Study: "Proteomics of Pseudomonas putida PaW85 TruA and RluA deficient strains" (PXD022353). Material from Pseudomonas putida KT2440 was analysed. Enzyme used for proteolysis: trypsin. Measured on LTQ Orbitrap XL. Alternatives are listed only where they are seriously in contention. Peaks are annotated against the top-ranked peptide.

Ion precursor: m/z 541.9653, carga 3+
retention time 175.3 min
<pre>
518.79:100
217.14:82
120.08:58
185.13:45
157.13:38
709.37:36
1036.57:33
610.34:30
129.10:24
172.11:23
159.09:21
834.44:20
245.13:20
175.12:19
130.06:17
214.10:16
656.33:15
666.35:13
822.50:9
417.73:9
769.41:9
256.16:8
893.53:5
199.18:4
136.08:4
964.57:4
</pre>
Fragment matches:
  175.12 y1
  217.14 a2
  245.13 b2
  256.16 internal AAL
  610.34 y5
  822.50 y7
  893.53 y8
  964.57 y9
Plausible peptides:
* MIGVMGAAALVGLHQR: 65%
* MLGVMGAAALVGLHQR: 25%
Neutral mass: 1622.874 Da